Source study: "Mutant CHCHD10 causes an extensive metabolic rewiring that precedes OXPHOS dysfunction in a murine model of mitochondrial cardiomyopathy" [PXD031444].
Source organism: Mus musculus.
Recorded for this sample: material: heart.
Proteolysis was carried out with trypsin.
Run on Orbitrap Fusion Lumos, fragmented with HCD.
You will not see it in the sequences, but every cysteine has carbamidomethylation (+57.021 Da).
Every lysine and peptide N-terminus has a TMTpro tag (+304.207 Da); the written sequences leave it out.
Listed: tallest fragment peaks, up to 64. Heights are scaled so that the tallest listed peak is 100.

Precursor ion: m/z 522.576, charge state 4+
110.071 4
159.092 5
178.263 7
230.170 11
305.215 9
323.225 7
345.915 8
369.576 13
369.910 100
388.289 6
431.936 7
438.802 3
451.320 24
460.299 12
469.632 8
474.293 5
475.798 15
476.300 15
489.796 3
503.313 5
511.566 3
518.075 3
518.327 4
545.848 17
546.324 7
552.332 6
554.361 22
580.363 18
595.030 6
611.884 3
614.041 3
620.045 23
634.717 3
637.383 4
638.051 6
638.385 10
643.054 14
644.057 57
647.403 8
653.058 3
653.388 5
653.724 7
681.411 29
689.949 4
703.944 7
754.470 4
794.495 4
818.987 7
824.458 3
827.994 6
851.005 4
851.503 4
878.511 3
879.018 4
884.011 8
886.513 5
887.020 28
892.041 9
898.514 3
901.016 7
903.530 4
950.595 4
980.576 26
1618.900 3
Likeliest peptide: RKVDWLTEK
Assignment confidence: 0.98
PTMs: only the fixed ones | Elemental formula: C77[13C]21H162N18[15N]6O24 | Calculated monoisotopic mass: 2086.2720 Da | Intensity explained: 47% | Cleavages seen: 5 of 8 | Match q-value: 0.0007 | Precursor neutral mass: 2086.275 Da
Fragment assignments:
* 159.09 = imm W
* 305.22 = tag ion
* 369.91 = b4^3
* 431.94 = b5^3
* 438.80 = b2-NH3^2
* 451.32 = y1
* 469.63 = b6^3
* 503.31 = b7^3
* 518.08 = precursor-H2O^4
* 518.33 = precursor-H2O^4 isotope
* 545.85 = b4-NH3^2
* 546.32 = b8^3
* 554.36 = b4^2
* 580.36 = y2
* 647.40 = b5^2
* 681.41 = y3
* 703.94 = b6^2
* 754.47 = b7^2
* 794.50 = y4
* 818.99 = b8^2
* 980.58 = y5